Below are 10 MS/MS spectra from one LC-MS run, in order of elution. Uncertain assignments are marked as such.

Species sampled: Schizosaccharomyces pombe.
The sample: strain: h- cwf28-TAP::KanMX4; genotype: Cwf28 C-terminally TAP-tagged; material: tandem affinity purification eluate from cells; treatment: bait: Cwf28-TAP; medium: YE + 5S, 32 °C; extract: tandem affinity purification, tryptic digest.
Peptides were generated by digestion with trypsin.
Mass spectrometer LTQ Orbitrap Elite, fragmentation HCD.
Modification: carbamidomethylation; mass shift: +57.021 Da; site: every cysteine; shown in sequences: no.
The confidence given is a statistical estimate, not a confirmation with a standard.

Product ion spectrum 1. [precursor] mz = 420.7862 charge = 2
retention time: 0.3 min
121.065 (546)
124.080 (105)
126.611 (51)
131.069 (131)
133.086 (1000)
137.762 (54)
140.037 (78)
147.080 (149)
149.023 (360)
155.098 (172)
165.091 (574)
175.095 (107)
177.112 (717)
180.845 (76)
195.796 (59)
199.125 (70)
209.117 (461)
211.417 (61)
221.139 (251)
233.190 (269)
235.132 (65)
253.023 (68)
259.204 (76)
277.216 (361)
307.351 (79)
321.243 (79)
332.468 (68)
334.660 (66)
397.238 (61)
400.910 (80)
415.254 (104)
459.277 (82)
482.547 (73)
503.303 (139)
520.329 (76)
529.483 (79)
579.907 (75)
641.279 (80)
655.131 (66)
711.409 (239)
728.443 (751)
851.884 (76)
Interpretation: not identified

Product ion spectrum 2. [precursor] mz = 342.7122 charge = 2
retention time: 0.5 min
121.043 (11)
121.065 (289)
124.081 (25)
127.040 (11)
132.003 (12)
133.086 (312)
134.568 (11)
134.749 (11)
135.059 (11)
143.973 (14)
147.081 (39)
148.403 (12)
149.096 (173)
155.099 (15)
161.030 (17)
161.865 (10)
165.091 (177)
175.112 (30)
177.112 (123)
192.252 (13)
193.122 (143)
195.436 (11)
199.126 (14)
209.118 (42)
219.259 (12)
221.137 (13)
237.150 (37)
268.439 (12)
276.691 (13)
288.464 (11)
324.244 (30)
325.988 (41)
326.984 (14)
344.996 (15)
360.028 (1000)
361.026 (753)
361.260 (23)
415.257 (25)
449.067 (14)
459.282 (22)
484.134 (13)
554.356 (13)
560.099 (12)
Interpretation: unidentified

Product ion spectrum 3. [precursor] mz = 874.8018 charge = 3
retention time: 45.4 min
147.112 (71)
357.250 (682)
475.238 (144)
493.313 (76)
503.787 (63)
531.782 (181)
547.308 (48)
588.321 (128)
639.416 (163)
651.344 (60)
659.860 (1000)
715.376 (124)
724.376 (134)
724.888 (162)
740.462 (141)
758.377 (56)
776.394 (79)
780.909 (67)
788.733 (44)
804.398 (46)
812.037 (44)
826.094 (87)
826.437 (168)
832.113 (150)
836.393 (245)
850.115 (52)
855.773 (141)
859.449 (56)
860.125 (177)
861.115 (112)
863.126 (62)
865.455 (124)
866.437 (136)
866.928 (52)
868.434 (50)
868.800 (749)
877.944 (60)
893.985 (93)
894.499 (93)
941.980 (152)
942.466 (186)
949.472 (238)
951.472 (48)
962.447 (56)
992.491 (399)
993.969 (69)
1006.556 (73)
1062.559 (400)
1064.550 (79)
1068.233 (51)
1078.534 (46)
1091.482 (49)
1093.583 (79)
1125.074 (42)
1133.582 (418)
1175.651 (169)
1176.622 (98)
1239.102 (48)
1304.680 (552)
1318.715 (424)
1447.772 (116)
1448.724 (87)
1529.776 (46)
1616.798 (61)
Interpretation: unidentified

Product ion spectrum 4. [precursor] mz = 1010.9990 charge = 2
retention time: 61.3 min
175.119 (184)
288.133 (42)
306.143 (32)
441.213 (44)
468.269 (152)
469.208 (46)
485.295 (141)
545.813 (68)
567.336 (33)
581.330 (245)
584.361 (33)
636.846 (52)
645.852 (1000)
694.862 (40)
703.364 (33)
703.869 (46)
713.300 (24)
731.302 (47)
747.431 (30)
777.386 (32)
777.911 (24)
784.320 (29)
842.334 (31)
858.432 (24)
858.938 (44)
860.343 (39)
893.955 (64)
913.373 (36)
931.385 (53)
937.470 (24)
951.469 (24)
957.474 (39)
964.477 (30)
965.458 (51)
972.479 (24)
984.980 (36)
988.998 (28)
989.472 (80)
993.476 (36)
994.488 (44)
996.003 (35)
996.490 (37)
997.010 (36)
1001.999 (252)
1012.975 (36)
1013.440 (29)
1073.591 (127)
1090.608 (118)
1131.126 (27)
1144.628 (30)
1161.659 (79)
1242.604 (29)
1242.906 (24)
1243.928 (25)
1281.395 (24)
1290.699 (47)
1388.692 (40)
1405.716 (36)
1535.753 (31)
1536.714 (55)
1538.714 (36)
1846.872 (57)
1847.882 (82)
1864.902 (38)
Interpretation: FSAYFDEAPVFYVPGRR - 0.99
Theoretical neutral mass: 2019.9843 Da
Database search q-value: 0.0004
Source protein: Pre-mRNA-splicing factor ATP-dependent RNA helicase-like protein cdc28 (cdc28, Q10752)
Residues the ladder does not order: P9-F11, P14-R16
Labelled peaks: 175.12 (y1), 288.13 (b3-18), 306.14 (b3), 441.21 (a4), 468.27 (y4-17), 469.21 (b4), 485.30 (y4), 545.81 (y9(2+)), 567.34 (y5-17), 581.33 (y10(2+)), 584.36 (y5), 636.85 (y11-18(2+)), 645.85 (y11(2+)), 694.86 (y12-17(2+)), 703.36 (y12(2+)), 703.87 (y12(2+) M+1), 713.30 (b6-18), 731.30 (b6), 747.43 (y6), 842.33 (b7-18), 858.43 (y14(2+)), 858.94 (y14(2+) M+1), 860.34 (b7), 893.96 (y15(2+)), 913.37 (b8-18), 931.39 (b8), 937.47 (y16(2+)), 1002.00 (precursor-18(2+)), 1073.59 (y9-17), 1090.61 (y9), 1144.63 (y10-17), 1161.66 (y10), 1290.70 (y11), 1388.69 (y12-17), 1405.72 (y12), 1535.75 (y13-17), 1536.71 (b13), 1846.87 (b16), 1847.88 (b16 M+1)

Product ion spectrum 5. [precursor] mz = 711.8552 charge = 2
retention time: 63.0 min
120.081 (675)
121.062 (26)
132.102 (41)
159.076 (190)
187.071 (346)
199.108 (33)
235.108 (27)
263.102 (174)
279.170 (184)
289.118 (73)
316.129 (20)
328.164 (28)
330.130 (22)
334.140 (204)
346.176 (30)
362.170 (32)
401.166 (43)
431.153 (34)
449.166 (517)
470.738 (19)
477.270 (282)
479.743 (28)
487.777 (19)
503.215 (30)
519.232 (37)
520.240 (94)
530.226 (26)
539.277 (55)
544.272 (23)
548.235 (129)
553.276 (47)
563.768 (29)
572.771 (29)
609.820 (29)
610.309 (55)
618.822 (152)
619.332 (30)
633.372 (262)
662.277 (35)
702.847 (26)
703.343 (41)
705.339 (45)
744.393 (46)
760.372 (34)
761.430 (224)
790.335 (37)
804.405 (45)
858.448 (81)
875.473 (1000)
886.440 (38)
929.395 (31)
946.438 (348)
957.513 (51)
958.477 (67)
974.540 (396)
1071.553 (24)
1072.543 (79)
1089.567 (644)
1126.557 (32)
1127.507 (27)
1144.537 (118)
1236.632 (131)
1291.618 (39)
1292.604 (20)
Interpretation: ADFDEDISKRAR - 0.30
Labelled peaks: 120.08 (imm. F), 159.08 (a2), 187.07 (b2), 235.11 (int(DF-28)), 263.10 (int(DF)), 316.13 (b3-18), 334.14 (b3), 431.15 (b4-18), 449.17 (b4), 487.78 (y8(2+)), 609.82 (y10-18(2+)), 610.31 (y10-17(2+)), 618.82 (y10(2+)), 702.85 (precursor-18(2+)), 703.34 (precursor-17(2+)), 957.51 (y8-17), 974.54 (y8), 1071.55 (y9-18), 1072.54 (y9-17), 1089.57 (y9), 1236.63 (y10)

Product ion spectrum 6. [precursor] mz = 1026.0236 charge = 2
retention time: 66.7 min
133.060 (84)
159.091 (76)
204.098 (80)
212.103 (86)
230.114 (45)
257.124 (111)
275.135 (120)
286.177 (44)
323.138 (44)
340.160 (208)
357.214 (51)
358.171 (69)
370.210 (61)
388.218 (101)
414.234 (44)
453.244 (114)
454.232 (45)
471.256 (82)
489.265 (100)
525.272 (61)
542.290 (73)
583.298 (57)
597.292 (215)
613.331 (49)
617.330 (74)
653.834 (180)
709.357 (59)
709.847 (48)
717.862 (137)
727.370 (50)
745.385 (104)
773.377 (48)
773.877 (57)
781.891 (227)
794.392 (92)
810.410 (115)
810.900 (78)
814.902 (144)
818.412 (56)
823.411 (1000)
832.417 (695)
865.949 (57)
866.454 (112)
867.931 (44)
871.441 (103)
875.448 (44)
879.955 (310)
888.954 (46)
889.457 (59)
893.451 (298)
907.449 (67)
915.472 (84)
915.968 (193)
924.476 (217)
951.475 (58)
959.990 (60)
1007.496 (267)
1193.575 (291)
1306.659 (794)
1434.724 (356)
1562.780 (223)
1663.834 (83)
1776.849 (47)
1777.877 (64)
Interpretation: no peptide assigned

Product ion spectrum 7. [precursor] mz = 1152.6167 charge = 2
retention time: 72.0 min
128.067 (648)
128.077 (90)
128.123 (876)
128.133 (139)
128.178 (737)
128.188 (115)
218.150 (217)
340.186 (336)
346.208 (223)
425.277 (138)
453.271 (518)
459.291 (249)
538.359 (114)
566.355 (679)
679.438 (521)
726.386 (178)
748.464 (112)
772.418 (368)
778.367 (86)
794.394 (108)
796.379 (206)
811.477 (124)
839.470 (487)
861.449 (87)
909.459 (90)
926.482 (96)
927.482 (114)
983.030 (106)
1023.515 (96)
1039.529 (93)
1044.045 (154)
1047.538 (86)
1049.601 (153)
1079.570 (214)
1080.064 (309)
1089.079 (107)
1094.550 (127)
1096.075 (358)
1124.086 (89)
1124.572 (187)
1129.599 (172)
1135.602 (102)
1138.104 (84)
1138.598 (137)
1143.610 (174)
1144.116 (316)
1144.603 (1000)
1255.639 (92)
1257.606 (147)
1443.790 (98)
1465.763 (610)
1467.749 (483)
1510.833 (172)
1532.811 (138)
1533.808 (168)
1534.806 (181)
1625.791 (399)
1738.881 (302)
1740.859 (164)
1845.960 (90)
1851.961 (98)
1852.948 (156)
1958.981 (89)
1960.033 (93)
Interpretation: none found

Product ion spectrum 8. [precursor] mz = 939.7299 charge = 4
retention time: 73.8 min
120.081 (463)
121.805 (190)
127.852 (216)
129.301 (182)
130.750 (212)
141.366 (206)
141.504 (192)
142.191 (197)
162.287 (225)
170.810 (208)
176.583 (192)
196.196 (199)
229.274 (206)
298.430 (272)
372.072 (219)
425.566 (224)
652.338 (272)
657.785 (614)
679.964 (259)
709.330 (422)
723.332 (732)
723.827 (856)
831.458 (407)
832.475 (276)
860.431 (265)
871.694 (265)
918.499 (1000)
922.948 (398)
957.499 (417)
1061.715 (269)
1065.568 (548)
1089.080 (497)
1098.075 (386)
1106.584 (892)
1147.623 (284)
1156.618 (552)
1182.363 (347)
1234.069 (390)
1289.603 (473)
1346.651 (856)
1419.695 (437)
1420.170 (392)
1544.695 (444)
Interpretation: CMSQTHVSSISNLVWLNELHQLLFSTSNGAILR - 0.60
Labelled peaks: 120.08 (imm. F), 657.79 (b12-18(2+)), 723.33 (b13(2+)), 831.46 (y8), 918.50 (y9), 1065.57 (y10), 1098.08 (y19-17(2+)), 1106.58 (y19(2+)), 1147.62 (y20-17(2+)), 1289.60 (b22(2+)), 1419.70 (b24(2+)), 1544.70 (b14)

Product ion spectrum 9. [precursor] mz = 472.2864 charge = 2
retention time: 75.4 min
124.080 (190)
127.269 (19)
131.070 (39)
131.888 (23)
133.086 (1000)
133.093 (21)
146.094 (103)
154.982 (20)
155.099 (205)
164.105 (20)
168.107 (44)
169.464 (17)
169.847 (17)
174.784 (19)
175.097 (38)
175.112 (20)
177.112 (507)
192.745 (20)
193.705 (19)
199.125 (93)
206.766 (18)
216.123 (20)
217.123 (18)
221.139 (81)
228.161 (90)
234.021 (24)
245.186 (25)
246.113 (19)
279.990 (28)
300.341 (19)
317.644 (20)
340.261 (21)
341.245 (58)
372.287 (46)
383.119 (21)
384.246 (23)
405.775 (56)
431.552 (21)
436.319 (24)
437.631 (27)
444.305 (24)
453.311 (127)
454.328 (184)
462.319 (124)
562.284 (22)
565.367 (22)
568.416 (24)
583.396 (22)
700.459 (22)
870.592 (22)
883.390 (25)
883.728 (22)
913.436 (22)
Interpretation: not identified

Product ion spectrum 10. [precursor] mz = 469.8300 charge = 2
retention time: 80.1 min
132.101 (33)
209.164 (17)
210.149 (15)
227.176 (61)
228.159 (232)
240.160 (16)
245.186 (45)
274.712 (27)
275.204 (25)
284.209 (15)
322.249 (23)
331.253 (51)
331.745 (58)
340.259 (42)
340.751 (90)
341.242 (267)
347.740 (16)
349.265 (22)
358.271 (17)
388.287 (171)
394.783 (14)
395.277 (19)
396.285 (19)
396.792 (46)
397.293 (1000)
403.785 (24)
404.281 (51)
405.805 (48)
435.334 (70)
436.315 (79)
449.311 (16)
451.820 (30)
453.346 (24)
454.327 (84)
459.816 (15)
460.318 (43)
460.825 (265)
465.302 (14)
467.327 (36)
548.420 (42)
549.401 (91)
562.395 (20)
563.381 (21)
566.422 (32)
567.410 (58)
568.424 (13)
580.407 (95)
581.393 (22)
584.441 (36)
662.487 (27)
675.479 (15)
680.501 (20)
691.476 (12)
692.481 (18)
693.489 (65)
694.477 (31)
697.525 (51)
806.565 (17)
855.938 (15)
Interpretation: unidentified